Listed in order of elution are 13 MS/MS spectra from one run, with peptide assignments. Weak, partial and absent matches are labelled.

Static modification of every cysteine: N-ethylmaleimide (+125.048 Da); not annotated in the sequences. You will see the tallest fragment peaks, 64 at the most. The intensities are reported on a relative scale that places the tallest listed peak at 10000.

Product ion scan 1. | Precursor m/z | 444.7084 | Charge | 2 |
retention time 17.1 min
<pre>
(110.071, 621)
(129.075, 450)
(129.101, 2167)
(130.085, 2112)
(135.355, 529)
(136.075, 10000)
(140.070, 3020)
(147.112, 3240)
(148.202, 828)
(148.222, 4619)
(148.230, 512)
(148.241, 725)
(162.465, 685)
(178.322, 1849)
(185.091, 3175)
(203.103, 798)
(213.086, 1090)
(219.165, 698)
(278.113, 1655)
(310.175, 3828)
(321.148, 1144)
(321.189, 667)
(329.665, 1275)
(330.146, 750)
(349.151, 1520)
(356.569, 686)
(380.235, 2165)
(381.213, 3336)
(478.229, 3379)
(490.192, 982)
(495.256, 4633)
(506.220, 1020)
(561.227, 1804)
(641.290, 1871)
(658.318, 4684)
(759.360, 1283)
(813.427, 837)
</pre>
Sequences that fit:
* ETYNAYK, probability 0.99
Bond coverage: 6 of 6
Matched peaks: 129.101 = y1-H2O | 130.085 = y1-NH3 | 136.075 = imm(Y) | 147.112 = y1 | 203.103 = a2 | 213.086 = b2-H2O | 278.113 = int YN | 310.175 = y2 | 321.148 = y5-NH3++ | 329.665 = y5++ | 349.151 = int YNA | 381.213 = y3 | 478.229 = y4-NH3 | 490.192 = b4-H2O | 495.256 = y4 | 561.227 = b5-H2O | 641.290 = y5-NH3 | 658.318 = y5 | 759.360 = y6

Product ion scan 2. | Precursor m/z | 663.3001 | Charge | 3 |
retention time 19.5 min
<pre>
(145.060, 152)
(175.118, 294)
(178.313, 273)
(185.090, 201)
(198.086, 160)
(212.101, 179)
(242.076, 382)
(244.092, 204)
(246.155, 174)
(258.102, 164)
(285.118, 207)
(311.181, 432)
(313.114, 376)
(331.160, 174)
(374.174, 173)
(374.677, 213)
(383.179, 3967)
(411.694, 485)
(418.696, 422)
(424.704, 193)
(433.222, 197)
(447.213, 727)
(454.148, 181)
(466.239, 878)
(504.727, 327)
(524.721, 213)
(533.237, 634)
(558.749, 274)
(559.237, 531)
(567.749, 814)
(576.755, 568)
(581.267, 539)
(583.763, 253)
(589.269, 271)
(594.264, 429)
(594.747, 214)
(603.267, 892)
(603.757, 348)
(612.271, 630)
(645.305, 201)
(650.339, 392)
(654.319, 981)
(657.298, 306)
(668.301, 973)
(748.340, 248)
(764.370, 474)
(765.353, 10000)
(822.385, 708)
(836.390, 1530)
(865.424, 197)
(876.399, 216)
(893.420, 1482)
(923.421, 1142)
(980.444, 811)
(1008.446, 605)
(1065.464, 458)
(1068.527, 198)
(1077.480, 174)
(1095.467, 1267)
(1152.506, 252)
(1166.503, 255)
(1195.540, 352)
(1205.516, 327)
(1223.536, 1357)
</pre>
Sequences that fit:
* GGEVREWLGGTGDRMSEK, carrying an aluminium ion in place of three protons (+23.958 Da) at an undetermined site, probability 0.40
Matched peaks: 244.092 = b3 | 374.174 = y6-H2O++ | 383.179 = y6++ | 411.694 = y7++ | 504.727 = b9++ | 524.721 = b10-NH3++ | 533.237 = b10++ | 583.763 = b11++ | 603.267 = b12-H2O++ | 603.757 = b12-NH3++ | 612.271 = b12++ | 657.298 = prec-H2O+++ | 748.340 = y6-NH3 | 765.353 = y6 | 822.385 = y7 | 923.421 = y8 | 980.444 = y9 | 1008.446 = b9 | 1065.464 = b10 | 1166.503 = b11 | 1195.540 = a12 | 1205.516 = b12-H2O | 1223.536 = b12

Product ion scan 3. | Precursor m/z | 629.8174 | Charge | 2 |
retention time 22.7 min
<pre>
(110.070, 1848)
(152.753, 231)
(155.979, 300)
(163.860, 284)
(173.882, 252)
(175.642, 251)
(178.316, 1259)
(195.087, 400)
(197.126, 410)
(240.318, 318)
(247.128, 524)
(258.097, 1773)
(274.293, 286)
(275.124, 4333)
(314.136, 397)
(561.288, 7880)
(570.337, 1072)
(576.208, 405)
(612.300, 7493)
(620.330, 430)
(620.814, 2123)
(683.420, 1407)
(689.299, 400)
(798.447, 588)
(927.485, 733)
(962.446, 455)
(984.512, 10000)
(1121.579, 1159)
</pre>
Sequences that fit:
* HHGEDLPVAAGR, probability 0.99
Bond coverage: 6 of 11
Peptide ends: one end was not made by the enzyme
Matched peaks: 110.070 = imm(H) | 195.087 = int HG | 197.126 = int PV | 247.128 = a2 | 275.124 = b2 | 314.136 = b3-H2O | 561.288 = y11++ | 570.337 = y6 | 576.208 = b5 | 620.814 = prec-H2O++ | 683.420 = y7 | 689.299 = b6 | 798.447 = y8 | 927.485 = y9 | 984.512 = y10 | 1121.579 = y11

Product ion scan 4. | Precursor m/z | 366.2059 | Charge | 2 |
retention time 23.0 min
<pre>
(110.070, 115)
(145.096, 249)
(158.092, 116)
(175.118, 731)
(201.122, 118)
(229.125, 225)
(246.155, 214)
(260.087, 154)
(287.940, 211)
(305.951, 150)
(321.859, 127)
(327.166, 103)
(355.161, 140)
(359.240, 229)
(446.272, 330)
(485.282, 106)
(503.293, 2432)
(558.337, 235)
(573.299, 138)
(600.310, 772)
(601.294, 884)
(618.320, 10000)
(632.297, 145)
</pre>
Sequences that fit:
* IN[+0.9840]GSLAR, probability 0.99
Bond coverage: 6 of 6
Matched peaks: 158.092 = y1-NH3 | 175.118 = y1 | 201.122 = a2 | 246.155 = y2 | 260.087 = int N[+0.9840]GS | 355.161 = b4-H2O | 359.240 = y3 | 446.272 = y4 | 485.282 = y5-H2O | 503.293 = y5 | 600.310 = y6-H2O | 601.294 = y6-NH3 | 618.320 = y6

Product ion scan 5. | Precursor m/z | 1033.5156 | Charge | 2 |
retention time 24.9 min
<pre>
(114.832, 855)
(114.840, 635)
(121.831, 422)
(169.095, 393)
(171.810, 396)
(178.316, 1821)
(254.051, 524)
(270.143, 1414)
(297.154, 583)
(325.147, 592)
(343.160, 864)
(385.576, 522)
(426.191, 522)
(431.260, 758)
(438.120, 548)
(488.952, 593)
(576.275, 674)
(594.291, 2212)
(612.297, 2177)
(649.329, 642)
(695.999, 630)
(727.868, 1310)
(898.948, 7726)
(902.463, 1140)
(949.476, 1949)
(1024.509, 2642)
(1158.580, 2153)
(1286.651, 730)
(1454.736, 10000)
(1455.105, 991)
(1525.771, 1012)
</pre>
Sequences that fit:
* PATPSSAPAQGAQGSGQAAGGAVK, probability 0.90
Bond coverage: 8 of 23
Matched peaks: 169.095 = b2 | 270.143 = b3 | 297.154 = int PAQ | 343.160 = int PSSA | 431.260 = y5 | 594.291 = b7-H2O | 612.297 = b7 | 727.868 = y17++ | 898.948 = y21++ | 902.463 = y11 | 949.476 = y22++ | 1024.509 = prec-H2O++ | 1158.580 = y14 | 1286.651 = y15 | 1454.736 = y17 | 1525.771 = y18

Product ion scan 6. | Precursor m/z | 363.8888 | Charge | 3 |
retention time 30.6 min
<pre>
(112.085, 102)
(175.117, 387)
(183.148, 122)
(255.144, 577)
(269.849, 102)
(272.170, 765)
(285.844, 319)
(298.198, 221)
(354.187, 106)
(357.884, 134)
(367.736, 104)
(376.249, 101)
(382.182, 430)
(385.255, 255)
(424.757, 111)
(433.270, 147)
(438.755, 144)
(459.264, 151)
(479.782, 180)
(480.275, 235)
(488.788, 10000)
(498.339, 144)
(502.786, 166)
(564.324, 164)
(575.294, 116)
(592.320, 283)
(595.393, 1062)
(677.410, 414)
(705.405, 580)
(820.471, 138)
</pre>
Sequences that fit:
* LQN[-17.0265]RPIIPR, probability 0.45
* LQ[-17.0265]NRPIIPR, probability 0.30
Positional isomers that this scan does not fully resolve.
Matched peaks (best match): 112.085 = imm(R-NH3) | 175.117 = y1 | 255.144 = y2-NH3 | 272.170 = y2 | 298.198 = y5++ | 357.884 = prec-H2O+++ | 367.736 = y6-NH3++ | 376.249 = y6++ | 382.182 = int QN[-17.0265]R | 385.255 = y3 | 424.757 = y7++ | 480.275 = y8-NH3++ | 488.788 = y8++ | 498.339 = y4 | 564.324 = a5 | 575.294 = b5-NH3 | 592.320 = b5 | 595.393 = y5 | 677.410 = a6 | 705.405 = b6

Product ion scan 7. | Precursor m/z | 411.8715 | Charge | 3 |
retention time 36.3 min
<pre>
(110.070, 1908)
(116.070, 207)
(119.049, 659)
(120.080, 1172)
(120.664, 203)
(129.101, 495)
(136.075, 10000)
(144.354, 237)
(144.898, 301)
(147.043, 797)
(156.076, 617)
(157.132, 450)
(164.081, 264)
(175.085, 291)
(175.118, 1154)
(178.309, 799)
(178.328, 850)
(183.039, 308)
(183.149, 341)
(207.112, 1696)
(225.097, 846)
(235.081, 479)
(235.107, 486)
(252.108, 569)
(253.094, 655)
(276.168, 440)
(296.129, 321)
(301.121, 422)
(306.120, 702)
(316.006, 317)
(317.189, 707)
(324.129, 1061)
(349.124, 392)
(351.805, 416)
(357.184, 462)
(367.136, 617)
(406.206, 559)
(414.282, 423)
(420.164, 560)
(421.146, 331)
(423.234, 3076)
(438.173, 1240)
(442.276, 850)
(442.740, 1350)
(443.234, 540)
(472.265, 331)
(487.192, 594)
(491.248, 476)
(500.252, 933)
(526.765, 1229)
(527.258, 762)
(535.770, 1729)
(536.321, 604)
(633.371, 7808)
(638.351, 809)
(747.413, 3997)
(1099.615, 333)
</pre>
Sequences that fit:
* YAN[+0.9840]HNPIFTR, probability 0.98
Bond coverage: 9 of 9
Matched peaks: 110.070 = imm(H) | 120.080 = imm(F) | 136.075 = imm(Y) | 175.118 = y1 | 207.112 = a2 | 225.097 = int N[+0.9840]H-CO | 235.107 = b2 | 252.108 = int HN | 253.094 = int N[+0.9840]H | 276.168 = y2 | 301.121 = b5++ | 317.189 = y5++ | 324.129 = int AN[+0.9840]H | 367.136 = int N[+0.9840]HN | 406.206 = y3-NH3 | 423.234 = y3 | 438.173 = int AN[+0.9840]HN | 442.740 = y7++ | 487.192 = b4 | 491.248 = y8-H2O++ | 500.252 = y8++ | 526.765 = y9-H2O++ | 527.258 = y9-NH3++ | 535.770 = y9++ | 536.321 = y4 | 633.371 = y5 | 747.413 = y6

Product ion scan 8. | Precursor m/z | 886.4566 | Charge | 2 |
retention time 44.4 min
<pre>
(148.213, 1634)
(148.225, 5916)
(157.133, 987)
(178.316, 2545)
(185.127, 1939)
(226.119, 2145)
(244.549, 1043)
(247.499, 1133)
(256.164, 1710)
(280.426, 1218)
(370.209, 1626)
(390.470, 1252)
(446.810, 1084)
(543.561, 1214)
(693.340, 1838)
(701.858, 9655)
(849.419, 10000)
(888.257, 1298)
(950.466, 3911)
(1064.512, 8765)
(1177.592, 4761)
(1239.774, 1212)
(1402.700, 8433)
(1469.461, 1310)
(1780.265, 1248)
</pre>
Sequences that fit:
* ALANPQLNTPAYNQTR, probability 0.90
Bond coverage: 7 of 15
Peptide ends: one end was not made by the enzyme
Matched peaks: 157.133 = a2 | 185.127 = b2 | 226.119 = int PQ | 256.164 = b3 | 370.209 = b4 | 693.340 = y12-NH3++ | 701.858 = y12++ | 849.419 = y7 | 950.466 = y8 | 1064.512 = y9 | 1177.592 = y10 | 1402.700 = y12

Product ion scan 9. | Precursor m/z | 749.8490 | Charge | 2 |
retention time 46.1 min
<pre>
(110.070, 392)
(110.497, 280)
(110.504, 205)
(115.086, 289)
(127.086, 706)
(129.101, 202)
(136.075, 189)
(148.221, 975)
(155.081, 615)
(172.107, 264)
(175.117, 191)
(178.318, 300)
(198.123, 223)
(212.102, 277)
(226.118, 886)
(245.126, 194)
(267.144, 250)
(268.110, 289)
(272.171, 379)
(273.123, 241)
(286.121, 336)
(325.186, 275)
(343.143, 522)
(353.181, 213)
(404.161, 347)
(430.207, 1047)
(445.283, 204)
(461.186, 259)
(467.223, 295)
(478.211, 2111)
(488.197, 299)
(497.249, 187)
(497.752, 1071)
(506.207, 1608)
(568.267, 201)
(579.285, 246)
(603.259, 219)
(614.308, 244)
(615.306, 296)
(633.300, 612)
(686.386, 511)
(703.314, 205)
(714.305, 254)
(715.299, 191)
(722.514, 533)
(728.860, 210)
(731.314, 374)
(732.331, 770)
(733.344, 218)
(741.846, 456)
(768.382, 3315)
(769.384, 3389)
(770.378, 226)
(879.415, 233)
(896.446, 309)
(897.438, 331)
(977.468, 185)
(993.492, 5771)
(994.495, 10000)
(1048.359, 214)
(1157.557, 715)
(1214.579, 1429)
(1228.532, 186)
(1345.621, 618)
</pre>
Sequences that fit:
* GPMGYPQPGPGGMPR, probability 0.99
Bond coverage: 9 of 14
Matched peaks: 127.086 = a2 | 136.075 = imm(Y) | 155.081 = b2 | 175.117 = y1 | 212.102 = int GPG | 268.110 = b3-H2O | 272.171 = y2 | 286.121 = b3 | 343.143 = b4 | 478.211 = a5 | 488.197 = b5-H2O | 497.249 = y10++ | 506.207 = b5 | 603.259 = b6 | 614.308 = y6 | 731.314 = b7 | 768.382 = y8 | 879.415 = y9-NH3 | 896.446 = y9 | 993.492 = y10

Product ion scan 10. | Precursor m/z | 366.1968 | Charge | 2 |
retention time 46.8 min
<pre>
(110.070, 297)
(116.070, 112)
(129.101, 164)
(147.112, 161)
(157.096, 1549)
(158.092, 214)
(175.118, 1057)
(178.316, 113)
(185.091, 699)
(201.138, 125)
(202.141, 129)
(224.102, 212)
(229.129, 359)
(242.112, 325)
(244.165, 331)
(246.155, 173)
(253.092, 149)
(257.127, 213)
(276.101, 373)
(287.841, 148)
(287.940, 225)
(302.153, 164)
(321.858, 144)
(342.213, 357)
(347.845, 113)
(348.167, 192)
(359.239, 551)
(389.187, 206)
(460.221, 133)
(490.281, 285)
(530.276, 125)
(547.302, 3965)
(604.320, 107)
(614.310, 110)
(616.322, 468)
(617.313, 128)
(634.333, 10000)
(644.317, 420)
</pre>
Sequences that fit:
* PSGMLAR, probability 0.99
Bond coverage: 6 of 6
Peptide ends: one end was not made by the enzyme
Matched peaks: 157.096 = a2 | 158.092 = y1-NH3 | 175.118 = y1 | 185.091 = b2 | 224.102 = b3-H2O | 229.129 = y2-NH3 | 242.112 = b3 | 246.155 = y2 | 276.101 = int SGM | 302.153 = int GML | 342.213 = y3-NH3 | 359.239 = y3 | 389.187 = int SGML | 490.281 = y4 | 530.276 = y5-NH3 | 547.302 = y5 | 616.322 = y6-H2O | 617.313 = y6-NH3 | 634.333 = y6

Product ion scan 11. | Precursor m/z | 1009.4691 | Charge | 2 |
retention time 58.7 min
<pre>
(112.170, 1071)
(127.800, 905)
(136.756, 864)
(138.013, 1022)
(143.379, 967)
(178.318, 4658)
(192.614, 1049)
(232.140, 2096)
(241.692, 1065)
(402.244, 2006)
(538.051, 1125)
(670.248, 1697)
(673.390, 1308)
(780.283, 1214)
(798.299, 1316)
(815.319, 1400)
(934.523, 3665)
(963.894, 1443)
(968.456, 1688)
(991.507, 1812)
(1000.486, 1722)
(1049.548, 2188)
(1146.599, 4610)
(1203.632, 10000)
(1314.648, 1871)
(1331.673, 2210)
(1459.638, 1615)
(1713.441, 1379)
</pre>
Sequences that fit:
* SGGGEGGNAQGPN[+0.9840]GGFGLTGLGR, probability 0.90
Bond coverage: 8 of 22
Matched peaks: 232.140 = y2 | 402.244 = y4 | 670.248 = b9-NH3 | 673.390 = y7 | 798.299 = b10-NH3 | 815.319 = b10 | 934.523 = y10 | 1049.548 = y11 | 1146.599 = y12 | 1203.632 = y13 | 1314.648 = y14-NH3 | 1331.673 = y14

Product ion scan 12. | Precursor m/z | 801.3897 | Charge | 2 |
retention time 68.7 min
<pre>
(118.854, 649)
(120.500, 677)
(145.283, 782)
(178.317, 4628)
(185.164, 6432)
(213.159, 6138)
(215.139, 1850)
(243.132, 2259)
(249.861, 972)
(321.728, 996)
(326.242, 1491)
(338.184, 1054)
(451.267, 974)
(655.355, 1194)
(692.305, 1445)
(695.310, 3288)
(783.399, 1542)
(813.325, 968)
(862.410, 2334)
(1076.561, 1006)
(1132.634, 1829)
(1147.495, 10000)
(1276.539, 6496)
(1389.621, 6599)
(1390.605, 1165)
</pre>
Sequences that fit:
* LVLEGCGLDDESVK, probability 0.90
Bond coverage: 5 of 13
Matched peaks: 185.164 = a2 | 213.159 = b2 | 215.139 = int LE-CO | 243.132 = int LE | 326.242 = b3 | 692.305 = y6 | 695.310 = y12++ | 862.410 = y8 | 1147.495 = y10 | 1276.539 = y11 | 1389.621 = y12

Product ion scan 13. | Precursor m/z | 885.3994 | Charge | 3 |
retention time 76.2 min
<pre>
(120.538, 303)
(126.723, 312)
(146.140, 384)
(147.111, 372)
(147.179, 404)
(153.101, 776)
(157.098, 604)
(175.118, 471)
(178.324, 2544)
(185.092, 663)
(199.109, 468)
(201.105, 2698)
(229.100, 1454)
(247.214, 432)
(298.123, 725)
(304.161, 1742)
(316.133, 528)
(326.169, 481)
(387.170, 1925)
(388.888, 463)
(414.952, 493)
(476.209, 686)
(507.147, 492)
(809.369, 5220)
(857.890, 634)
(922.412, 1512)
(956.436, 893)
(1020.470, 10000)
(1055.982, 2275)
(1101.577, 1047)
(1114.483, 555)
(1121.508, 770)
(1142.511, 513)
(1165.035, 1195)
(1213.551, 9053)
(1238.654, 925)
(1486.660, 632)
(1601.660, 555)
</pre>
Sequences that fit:
* PMPSMAPVEIDETNWTEHLGDER, probability 0.99
Bond coverage: 14 of 22
Matched peaks: 157.098 = int PS-CO | 175.118 = y1 | 185.092 = int PS | 201.105 = a2 | 229.100 = b2 | 298.123 = int MPS-H2O | 304.161 = y2 | 316.133 = int MPS | 326.169 = int PVE | 387.170 = int PSMA | 476.209 = y4 | 809.369 = y21+++ | 857.890 = y14++ | 922.412 = y15++ | 956.436 = y8 | 1020.470 = y17++ | 1055.982 = y18++ | 1121.508 = y19++ | 1142.511 = y9 | 1165.035 = y20++ | 1213.551 = y21++ | 1486.660 = y12 | 1601.660 = y13

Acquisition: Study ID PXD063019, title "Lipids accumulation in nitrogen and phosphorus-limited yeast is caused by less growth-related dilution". The study covers Yarrowia lipolytica and Rhodotorula toruloides. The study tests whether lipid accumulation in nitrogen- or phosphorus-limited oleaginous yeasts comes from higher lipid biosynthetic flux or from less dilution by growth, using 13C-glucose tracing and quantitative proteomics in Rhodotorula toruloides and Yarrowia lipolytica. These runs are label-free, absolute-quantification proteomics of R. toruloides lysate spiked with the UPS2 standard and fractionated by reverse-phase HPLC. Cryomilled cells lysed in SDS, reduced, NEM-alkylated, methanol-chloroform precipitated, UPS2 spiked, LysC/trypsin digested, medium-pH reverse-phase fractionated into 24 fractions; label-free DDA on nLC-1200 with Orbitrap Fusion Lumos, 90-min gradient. Conditions of this sample: strain: IFO0880; material: cells; method: label-free data-dependent acquisition, Orbitrap Fusion Lumos. Proteolysis was carried out with trypsin. The data were collected using HCD fragmentation.